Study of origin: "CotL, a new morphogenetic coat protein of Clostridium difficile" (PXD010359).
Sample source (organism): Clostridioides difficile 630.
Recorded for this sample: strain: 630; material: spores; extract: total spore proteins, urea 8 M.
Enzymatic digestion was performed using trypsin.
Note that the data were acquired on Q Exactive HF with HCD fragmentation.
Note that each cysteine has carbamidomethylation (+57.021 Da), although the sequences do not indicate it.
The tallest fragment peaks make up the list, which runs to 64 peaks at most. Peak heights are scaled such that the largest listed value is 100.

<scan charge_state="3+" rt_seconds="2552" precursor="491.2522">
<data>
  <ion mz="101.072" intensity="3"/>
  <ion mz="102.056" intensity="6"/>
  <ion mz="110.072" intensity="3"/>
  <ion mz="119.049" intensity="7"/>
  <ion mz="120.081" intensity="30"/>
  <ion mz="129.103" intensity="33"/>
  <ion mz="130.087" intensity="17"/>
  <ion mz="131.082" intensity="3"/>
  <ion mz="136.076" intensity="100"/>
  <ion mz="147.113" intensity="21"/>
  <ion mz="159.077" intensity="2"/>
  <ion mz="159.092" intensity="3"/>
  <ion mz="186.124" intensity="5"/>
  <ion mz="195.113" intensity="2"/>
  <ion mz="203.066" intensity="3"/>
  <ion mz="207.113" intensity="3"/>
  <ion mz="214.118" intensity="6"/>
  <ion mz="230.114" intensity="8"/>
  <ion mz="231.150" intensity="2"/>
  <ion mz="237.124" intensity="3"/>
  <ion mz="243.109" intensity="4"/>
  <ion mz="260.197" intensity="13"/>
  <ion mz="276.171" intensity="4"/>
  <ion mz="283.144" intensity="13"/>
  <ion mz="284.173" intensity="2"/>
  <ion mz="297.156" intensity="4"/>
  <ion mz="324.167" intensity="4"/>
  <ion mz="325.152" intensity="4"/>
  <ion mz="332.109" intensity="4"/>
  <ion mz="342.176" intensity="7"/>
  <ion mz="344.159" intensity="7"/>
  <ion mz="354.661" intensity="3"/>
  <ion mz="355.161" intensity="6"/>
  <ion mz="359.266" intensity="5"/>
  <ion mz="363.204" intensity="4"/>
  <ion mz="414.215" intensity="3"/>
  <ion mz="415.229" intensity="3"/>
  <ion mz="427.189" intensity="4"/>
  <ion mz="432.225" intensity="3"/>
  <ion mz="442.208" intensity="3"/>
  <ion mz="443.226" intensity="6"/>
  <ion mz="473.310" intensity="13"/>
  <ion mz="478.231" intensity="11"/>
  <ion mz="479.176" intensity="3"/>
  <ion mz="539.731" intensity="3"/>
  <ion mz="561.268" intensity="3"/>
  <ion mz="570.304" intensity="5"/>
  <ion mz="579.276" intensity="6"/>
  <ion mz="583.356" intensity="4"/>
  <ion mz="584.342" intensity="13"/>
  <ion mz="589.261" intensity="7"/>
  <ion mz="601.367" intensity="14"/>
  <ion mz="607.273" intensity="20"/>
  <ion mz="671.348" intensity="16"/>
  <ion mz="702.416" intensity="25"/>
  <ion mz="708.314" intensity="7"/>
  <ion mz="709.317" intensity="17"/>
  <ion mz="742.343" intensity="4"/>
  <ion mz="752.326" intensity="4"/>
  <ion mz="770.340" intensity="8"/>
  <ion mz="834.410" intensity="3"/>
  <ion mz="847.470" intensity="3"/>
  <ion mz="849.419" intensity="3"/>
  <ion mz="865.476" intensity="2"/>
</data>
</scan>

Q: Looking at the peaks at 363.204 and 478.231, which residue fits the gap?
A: Gap 115.027: aspartate (D), residue mass 115.027.

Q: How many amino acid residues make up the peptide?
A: 12 amino acid residues.

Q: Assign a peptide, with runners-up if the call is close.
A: KFSDEYTQNVLK (confidence 0.99)

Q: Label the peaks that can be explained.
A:
101.07: imm. Q
102.06: imm. E
120.08: imm. F
129.10: y1-H2O
130.09: y1-NH3
136.08: imm. Y
147.11: y1
186.12: int. NV-CO
203.07: int. SD
214.12: int. NV
230.11: int. TQ
243.11: int. QN
260.20: y2
276.17: b2
332.11: int. SDE
342.18: int. QNV
344.16: int. TQN
359.27: y3
363.20: b3
427.19: b7-H2O^2+
443.23: int. TQNV
473.31: y4
478.23: b4
479.18: int. FSDE
579.28: a5
584.34: y5-NH3
589.26: b5-H2O
601.37: y5
607.27: b5
702.42: y6
742.34: a6
752.33: b6-H2O
770.34: b6
847.47: y7-H2O
865.48: y7

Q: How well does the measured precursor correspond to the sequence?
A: The theoretical m/z is 491.2524, which gives an error of -0.5 ppm.

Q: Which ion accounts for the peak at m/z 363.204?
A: The ion observed at m/z 363.204 is b3. It represents the first 3 residues (KFS), charge 1+.

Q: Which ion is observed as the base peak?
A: The peak at m/z 136.076 comes from imm. Y, that is, the immonium ion of tyrosine.

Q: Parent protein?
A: Global transcriptional regulator CodY (codY, Q18BE1), residues 73 to 84.